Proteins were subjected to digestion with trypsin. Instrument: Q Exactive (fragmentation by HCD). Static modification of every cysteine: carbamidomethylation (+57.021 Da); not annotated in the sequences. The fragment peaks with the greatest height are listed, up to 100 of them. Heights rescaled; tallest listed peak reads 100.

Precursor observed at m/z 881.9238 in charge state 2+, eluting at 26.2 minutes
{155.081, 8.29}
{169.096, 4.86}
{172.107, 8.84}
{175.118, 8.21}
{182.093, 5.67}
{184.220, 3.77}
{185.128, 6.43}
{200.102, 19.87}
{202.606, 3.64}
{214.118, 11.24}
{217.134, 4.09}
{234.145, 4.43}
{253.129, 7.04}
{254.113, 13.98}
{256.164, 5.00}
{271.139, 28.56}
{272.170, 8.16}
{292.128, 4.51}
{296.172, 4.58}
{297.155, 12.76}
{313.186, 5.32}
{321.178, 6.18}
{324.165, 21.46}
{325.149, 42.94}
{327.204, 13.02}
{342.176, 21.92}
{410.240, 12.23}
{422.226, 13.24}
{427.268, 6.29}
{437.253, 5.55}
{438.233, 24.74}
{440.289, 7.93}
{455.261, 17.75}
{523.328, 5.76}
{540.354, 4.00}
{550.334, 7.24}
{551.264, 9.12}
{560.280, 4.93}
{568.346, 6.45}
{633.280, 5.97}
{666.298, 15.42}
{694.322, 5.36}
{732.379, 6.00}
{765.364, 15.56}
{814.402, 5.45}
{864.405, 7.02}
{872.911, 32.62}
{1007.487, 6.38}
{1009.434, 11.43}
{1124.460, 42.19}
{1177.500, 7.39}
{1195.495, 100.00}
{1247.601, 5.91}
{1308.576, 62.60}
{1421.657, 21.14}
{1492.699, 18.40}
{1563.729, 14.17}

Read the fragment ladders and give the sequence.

Neutral precursor mass: 1761.833 Da, from m/z 881.9238 at charge 2+.

y ladder as read from the C-terminus, with water plus a proton (19.018) as the base:
y2 234.145: +215.127 = maybe K + S; order not shown
y3 321.178: +87.033 = S
y4 422.226: +101.048 = T
y5 551.264: +129.038 = E
y6 666.298: +115.034 = D
y7 765.364: +99.066 = V
y9 1009.434: +244.070 = maybe D + E, or M(+15.99) + P; order not shown
y10 1124.460: +115.026 = D
y11 1195.495: +71.035 = A
y12 1308.576: +113.081 = L/I
y13 1421.657: +113.081 = L/I
y14 1492.699: +71.042 = A
y15 1563.729: +71.030 = A
Last y ion to MH+: 199.11 = maybe A + Q; order not shown

b ladder (N-terminus first), start = proton (1.007):
b2 200.102: +199.095 = maybe A + Q; order not shown
b3 271.139: +71.037 = A
b4 342.176: +71.037 = A
b5 455.261: +113.085 = L/I
b6 568.346: +113.085 = L/I

Together the steps give [gap 199.095]AALLAD[gap 244.070]VDETS[gap 215.127], with each open stretch written as its mass. I and L are not distinguished.

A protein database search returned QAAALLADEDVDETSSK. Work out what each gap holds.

199.095: QA, 199.096 by calculation
244.070: ED, 244.070 by calculation
215.127: SK, 215.127 by calculation
Total: 1761.827 Da calculated, 1761.833 Da from the precursor.

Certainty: 0.99
Labelled peaks: 172.11 a2; 182.09 b2-18; 185.13 int. AL; 200.10 b2; 214.12 int. AAA; 234.15 y2; 253.13 b3-18; 254.11 b3-17; 256.16 int. AAL; 271.14 b3; 321.18 y3; 324.17 b4-18; 325.15 b4-17; 327.20 int. AAAL; 342.18 b4; 422.23 y4; 427.27 a5; 437.25 b5-18; 438.23 b5-17; 455.26 b5; 540.35 a6; 550.33 b6-18; 551.26 y5; 568.35 b6; 666.30 y6; 765.36 y7; 872.91 precursor-18^2; 1009.43 y9; 1124.46 y10; 1177.50 y11-18; 1195.50 y11; 1308.58 y12; 1421.66 y13; 1492.70 y14; 1563.73 y15